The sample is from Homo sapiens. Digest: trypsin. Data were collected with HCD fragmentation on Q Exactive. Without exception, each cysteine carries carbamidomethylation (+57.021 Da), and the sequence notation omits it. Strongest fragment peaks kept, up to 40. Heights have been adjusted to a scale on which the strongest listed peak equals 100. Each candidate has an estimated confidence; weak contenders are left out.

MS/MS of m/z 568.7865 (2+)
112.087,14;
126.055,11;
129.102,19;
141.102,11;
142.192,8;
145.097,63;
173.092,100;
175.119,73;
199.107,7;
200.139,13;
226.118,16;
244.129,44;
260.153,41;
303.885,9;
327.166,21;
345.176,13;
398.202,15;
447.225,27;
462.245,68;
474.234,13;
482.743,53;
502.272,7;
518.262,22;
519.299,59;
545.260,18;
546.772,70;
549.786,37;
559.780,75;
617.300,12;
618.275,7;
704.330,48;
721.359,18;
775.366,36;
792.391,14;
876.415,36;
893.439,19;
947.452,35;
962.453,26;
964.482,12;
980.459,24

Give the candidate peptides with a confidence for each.
- TAATASDSTRR	0.99

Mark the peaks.
immonium R-17 112.09, a2 145.10, b2 173.09, y1 175.12, b3-18 226.12, b3 244.13, b4-18 327.17, b4 345.18, b5-18 398.20, y8^2+ 447.23, y9-17^2+ 474.23, y9^2+ 482.74, y4-17 502.27, y10^2+ 518.26, y4 519.30, precursor-18^2+ 559.78, y5-17 617.30, b7 618.28, y6-17 704.33, y6 721.36, y7-17 775.37, y7 792.39, y8-17 876.42, y8 893.44, y9-17 947.45, b10 962.45, y9 964.48